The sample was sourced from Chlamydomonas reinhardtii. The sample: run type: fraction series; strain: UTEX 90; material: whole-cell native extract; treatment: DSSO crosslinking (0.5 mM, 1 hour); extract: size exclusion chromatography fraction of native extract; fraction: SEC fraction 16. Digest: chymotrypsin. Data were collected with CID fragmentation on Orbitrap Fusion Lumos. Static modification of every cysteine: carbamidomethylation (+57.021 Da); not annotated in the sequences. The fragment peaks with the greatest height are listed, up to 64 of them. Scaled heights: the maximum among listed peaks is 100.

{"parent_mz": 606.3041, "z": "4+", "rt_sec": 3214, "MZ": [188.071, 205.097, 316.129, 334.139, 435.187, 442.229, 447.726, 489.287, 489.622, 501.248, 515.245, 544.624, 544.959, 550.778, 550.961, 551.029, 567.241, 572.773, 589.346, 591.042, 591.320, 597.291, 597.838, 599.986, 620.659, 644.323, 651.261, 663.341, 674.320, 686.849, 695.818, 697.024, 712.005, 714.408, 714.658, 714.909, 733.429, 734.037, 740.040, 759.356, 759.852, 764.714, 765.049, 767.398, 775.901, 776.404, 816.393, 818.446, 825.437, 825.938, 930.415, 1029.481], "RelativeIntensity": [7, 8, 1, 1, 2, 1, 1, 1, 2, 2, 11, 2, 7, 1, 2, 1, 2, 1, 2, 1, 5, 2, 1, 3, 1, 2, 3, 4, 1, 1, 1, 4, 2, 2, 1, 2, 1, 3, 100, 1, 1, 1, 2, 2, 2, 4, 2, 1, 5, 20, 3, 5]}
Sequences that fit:
1) KM(ox)ISPSNREVDVGKTLSETEW (prob. 90%)
Monoisotopic mass: 2421.1846 Da; Mass error: +1.1 ppm; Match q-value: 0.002; Organism: Chlamydomonas reinhardtii; Observed mass: 2421.187 Da
Ions assigned: y1 205.097 | y2 334.139 | y3 435.187 | y5 651.261 | b12++ 686.849 | b16+++ 591.320 | b18+++ 663.341 | b19+++ 697.024 | b20+++ 740.040 | y2-H2O 316.129 | y14-NH3++ 816.393